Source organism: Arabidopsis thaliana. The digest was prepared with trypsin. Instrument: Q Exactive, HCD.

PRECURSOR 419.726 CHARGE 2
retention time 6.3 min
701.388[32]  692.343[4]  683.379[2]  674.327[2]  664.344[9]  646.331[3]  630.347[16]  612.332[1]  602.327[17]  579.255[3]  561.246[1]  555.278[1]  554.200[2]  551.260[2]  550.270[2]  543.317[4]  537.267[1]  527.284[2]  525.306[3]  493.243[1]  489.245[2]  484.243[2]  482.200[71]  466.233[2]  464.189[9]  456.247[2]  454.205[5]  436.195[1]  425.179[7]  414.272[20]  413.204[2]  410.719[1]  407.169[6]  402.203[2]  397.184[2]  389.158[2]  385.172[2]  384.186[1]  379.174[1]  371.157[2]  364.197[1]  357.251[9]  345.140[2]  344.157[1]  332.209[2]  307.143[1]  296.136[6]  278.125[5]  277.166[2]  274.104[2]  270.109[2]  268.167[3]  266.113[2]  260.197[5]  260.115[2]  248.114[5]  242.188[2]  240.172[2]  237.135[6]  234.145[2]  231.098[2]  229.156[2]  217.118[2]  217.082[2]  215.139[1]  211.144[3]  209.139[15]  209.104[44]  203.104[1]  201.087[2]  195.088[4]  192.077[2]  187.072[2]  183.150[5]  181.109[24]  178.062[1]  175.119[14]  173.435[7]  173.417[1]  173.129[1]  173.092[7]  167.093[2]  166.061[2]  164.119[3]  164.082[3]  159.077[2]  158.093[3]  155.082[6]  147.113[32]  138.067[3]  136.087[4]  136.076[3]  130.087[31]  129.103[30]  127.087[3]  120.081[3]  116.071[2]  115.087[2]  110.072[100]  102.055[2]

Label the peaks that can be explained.
y1 +K at 147.113 | y2 +L at 260.197 | y3 +P at 357.251 | y4 +G at 414.272 | y5 +E at 543.317 | y6 +S at 630.347 | y7 +A at 701.388 | b2 +HA at 209.104 | b3 +S at 296.136 | b4 +E at 425.179 | b5 +G at 482.200 | b6 +P at 579.255 | b7 +L at 692.343 | y1-18 at 129.103 | y1-17 at 130.087 | y2-18 at 242.188 | y5-18 at 525.306 | y6-18 at 612.332 | y7-18 at 683.379 | b3-18 at 278.125 | b4-18 at 407.169 | b5-18 at 464.189 | b6-18 at 561.246 | b7-18 at 674.327 | a2 at 181.109 | a4 at 397.184 | a5 at 454.205 | a6 at 551.260 | a7 at 664.344 | precursor-18^2 at 410.719 | int. GP-28 at 127.087 | int. GP at 155.082 | int. AS at 159.077 | int. PL-28 at 183.150 | int. EG at 187.072 | int. PL at 211.144 | int. SE at 217.082 | int. GPL at 268.167 | int. SEG at 274.104 | int. ASEG at 345.140 | int. SEGP at 371.157 | E immonium at 102.055 | H immonium at 110.072

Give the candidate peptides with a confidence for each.
* HASEGPLK (99%)